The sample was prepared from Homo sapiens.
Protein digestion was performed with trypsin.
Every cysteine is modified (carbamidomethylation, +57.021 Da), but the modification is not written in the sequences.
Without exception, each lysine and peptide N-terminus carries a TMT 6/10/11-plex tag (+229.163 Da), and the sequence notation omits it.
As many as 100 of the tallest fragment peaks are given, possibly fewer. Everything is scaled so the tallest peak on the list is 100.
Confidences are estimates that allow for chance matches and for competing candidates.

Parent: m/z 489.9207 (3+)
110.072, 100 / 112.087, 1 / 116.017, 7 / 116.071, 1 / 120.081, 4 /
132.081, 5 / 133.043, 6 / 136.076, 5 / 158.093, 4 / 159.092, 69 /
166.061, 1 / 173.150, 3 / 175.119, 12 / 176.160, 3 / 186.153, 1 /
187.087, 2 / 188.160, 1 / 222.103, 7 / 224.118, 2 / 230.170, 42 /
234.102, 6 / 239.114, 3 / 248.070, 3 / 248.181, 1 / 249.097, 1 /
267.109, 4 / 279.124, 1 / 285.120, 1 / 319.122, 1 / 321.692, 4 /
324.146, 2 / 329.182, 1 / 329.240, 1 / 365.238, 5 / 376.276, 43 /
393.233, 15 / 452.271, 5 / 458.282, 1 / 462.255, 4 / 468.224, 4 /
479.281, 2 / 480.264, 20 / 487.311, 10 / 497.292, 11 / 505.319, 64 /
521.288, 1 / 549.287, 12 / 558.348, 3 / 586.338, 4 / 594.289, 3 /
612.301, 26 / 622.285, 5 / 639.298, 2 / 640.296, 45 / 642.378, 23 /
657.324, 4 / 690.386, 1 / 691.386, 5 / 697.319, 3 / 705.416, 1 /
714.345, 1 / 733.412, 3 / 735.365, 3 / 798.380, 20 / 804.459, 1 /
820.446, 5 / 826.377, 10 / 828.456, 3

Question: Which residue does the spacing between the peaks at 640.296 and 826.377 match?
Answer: Observed difference: 186.081. Matching residue: tryptophan (W). Residue mass: 186.079.

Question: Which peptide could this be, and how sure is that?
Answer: YSCWHEK
Assignment confidence: secure

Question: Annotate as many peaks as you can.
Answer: 110.072 imm. H; 133.043 imm. C(cam); 136.076 imm. Y; 159.092 imm. W; 230.170 intact tag; 239.114 internal-HE-CO; 248.070 internal-SC; 249.097 internal-HE-H2O; 267.109 internal-HE; 321.692 y3++; 324.146 internal-WH; 365.238 a1; 376.276 y1; 393.233 b1; 452.271 a2; 462.255 b2-H2O; 480.264 b2; 487.311 y2-H2O; 505.319 y2; 612.301 a3; 622.285 b3-H2O; 640.296 b3; 642.378 y3; 798.380 a4; 826.377 b4; 828.456 y4

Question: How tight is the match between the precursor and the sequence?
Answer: Theoretical m/z 489.9200; mass error +1.4 ppm.

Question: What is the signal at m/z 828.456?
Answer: You are looking at y4 at m/z 828.456, which corresponds to the last 4 residues (WHEK), charge 1+.